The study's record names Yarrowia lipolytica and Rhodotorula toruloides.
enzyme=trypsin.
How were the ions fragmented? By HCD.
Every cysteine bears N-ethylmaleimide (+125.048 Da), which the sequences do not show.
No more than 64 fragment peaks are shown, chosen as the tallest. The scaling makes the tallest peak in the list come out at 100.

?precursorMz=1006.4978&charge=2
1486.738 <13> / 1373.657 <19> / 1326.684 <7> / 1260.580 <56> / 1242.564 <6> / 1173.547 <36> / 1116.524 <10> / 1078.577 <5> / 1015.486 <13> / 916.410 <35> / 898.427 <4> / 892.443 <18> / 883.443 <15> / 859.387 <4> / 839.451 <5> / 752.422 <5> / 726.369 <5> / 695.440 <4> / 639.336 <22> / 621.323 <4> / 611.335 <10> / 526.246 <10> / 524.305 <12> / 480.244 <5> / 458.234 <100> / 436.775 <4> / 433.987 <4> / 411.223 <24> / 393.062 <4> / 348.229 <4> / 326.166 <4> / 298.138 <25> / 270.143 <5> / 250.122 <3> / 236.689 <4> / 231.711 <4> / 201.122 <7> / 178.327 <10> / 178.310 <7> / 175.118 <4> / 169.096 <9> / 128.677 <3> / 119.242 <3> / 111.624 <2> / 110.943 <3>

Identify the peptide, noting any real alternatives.
  DIPAELLSGTVGTNADPGER | firm, 99%

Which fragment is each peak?
458.234	y4
1260.580	y13
1173.547	y12
916.410	y9
298.138	int PAE
411.223	int IPAE
639.336	b6
1373.657	y14
892.443	y18^2
883.443	y18-H2O^2
1015.486	y10
1486.738	y15
524.305	int PAELL
1116.524	y11
526.246	b5
611.335	a6
169.096	int PA
201.122	a2
1242.564	y13-H2O
752.422	b7
839.451	b8
1078.577	b11-H2O
859.387	y8
175.118	y1
621.323	b6-H2O
326.166	b3

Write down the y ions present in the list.
y1, y4, y8, y9, y10, y11, y12, y13, y14, y15 and y18.